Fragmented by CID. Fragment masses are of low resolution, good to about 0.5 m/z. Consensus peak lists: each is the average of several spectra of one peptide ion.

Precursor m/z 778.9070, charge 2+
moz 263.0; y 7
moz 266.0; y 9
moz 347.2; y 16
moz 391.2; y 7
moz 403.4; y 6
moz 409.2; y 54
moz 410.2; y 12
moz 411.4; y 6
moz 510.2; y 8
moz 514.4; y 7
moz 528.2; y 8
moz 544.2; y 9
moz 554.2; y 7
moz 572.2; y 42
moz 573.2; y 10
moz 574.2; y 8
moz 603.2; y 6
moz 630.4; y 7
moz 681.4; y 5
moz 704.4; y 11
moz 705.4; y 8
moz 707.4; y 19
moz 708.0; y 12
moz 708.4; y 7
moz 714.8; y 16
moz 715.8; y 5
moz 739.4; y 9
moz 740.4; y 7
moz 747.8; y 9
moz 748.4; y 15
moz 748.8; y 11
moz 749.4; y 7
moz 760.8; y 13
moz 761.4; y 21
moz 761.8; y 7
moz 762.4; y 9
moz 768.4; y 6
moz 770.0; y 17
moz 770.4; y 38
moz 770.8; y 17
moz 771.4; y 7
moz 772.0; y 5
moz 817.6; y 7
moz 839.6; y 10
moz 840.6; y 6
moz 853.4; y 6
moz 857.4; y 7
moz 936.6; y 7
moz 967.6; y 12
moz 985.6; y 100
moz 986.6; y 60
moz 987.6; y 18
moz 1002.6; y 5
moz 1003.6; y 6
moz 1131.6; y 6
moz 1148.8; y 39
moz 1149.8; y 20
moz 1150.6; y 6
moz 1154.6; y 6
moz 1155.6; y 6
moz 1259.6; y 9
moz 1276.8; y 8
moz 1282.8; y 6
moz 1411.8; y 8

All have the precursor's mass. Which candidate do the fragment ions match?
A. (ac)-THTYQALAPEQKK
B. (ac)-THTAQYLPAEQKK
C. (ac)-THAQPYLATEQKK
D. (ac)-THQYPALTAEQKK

D
Matched ions (b and y): 7 for A, 8 for B, 12 for C and 15 for D.

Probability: 0.99
Identified fragments: {"985.6": "y9", "986.6": "y9+i", "409.2": "b3", "572.2": "b4", "1148.8": "y10", "770.4": "p-H2O²⁺", "1149.8": "y10+i", "707.4": "y12²⁺", "410.2": "b3+i", "967.6": "y9-H2O", "704.4": "y6", "573.2": "b4+i", "1259.6": "y11-NH3", "544.2": "a4", "1276.8": "y11", "817.6": "y7", "263.0": "b2-H2O", "740.4": "b6", "936.6": "b8-H2O", "514.4": "y4-H2O", "554.2": "b4-H2O", "391.2": "b3-H2O", "1154.6": "b10", "403.4": "y3", "1131.6": "y10-NH3", "1282.8": "b11", "853.4": "b7"}